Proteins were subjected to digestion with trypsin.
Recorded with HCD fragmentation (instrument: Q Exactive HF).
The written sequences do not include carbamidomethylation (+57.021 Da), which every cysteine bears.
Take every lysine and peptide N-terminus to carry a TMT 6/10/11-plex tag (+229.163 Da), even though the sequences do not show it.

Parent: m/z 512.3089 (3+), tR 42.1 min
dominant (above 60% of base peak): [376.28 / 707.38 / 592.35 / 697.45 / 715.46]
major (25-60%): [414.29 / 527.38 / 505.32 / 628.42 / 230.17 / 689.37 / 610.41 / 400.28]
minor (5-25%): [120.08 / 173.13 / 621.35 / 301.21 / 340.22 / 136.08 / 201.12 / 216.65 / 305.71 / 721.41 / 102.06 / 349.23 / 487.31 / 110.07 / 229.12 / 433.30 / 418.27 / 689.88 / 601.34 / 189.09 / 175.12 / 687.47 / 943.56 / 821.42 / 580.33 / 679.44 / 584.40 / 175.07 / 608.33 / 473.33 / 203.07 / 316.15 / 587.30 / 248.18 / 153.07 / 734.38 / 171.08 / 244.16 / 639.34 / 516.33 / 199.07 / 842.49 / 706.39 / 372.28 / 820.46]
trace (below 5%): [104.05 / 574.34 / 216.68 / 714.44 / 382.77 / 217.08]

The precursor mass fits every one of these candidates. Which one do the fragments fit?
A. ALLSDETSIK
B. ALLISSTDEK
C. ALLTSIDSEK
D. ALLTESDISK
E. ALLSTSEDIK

Chosen: C (ALLTSIDSEK).

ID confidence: almost certain, 99%
Peak identities: 102.06 is imm E, 171.08 is internal TS-18, 173.13 is internal SI-28, 175.07 is internal DS-28, 189.09 is internal TS, 199.07 is internal SE-18, 201.12 is internal SI, 203.07 is internal DS, 217.08 is internal SE, 229.12 is internal ID, 230.17 is intact tag, 244.16 is y2-18(2+), 301.21 is b1, 316.15 is internal SID, 376.28 is y1, 414.29 is b2, 487.31 is y2-18, 505.32 is y2, 527.38 is b3, 574.34 is y3-18, 592.35 is y3, 610.41 is b4-18, 628.42 is b4, 689.37 is y4-18, 697.45 is b5-18, 707.38 is y4, 715.46 is b5, 820.46 is y5, 943.56 is b7